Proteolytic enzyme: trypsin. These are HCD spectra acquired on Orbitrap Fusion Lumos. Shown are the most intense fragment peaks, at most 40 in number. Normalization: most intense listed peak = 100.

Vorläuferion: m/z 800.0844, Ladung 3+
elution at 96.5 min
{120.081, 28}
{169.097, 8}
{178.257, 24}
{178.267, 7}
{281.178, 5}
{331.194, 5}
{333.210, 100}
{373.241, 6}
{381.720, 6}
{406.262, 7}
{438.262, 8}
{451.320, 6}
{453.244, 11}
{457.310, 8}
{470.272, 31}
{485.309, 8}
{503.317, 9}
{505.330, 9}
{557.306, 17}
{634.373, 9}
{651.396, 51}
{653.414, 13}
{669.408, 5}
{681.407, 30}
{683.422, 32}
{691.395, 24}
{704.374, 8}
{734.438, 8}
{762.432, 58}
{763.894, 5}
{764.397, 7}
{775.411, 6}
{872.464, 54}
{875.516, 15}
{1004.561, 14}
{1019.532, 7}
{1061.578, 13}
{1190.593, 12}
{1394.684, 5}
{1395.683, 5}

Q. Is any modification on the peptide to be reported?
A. Yes. Present: a TMTpro tag on the N-terminus.

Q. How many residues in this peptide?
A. Length: 20 residues.

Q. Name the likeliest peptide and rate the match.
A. (tmtpro)-TVEGALEGFGNFPAFSPPTR
Conf.: secure, 99%

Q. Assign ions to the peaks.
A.
  762.432 b5
  872.464 y8
  470.272 y4
  120.081 immonium F
  691.395 b4
  557.306 y5
  875.516 b6
  1004.561 b7
  1061.578 b8
  1190.593 y11
  453.244 y4-NH3
  634.373 b3
  505.330 b2
  704.374 y6
  169.097 int. PA
  734.438 a5
  1019.532 y9
  406.262 b1
  775.411 y7
  1395.683 y13 M+1
  1394.684 y13

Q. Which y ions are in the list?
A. y4, y5, y6, y7, y8, y9, y11 and y13.

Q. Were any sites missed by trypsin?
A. There are none.